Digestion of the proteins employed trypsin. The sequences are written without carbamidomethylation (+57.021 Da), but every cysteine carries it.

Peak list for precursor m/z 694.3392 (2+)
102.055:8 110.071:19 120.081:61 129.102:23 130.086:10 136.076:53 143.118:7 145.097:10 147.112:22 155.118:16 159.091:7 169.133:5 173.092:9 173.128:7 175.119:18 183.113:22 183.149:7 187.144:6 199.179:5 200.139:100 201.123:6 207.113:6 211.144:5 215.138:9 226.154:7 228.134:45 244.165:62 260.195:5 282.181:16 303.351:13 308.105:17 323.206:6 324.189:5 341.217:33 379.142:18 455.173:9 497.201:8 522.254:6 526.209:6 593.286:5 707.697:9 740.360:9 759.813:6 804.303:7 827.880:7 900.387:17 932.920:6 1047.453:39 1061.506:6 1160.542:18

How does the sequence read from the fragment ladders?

Precursor record: m/z 694.3392 | charge 2+ | neutral mass 1386.664 Da.

Reading from the C-terminal end, the y series starts at water plus a proton (19.018):
y1 147.112: +128.094 = K
y2 244.165: +97.053 = P
y4 522.254: +278.089 = maybe D + Y, or F + M, or M + M(+15.99); order not shown
y5 593.286: +71.032 = A
y6 740.360: +147.074 = F
y7 900.387: +160.027 = C(+57.02)
y8 1047.453: +147.066 = F
y9 1160.542: +113.089 = L/I
Gap between the last y ion and the whole peptide (MH+): 227.13 = maybe A + R, or L/I + N, or Q + V; order not shown

Starting from a proton (1.007), the b series reads from the N-terminus:
b2 228.134: +227.127 = maybe A + R, or L/I + N, or Q + V; order not shown
b3 341.217: +113.083 = L/I

From these steps alone: {227.127}LFCFA{278.089}PK. Each L may be isoleucine.

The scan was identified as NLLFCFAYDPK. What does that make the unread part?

Gap 227.127 -> NL (227.127)
Gap 278.089 -> YD (278.090)
Its calculated mass is 1386.664 Da, and the precursor gives 1386.664.

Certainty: confident, 99%
Matched peaks: 120.081 -> imm(F), 129.102 -> y1-H2O, 130.086 -> y1-NH3, 136.076 -> imm(Y), 147.112 -> y1, 200.139 -> a2, 226.154 -> y2-H2O, 228.134 -> b2, 244.165 -> y2, 308.105 -> internal FC, 323.206 -> b3-H2O, 324.189 -> b3-NH3, 341.217 -> b3, 379.142 -> internal CFA, 455.173 -> internal FCF, 497.201 -> internal FAYD, 522.254 -> y4, 526.209 -> internal FCFA, 593.286 -> y5, 740.360 -> y6, 900.387 -> y7, 1047.453 -> y8, 1160.542 -> y9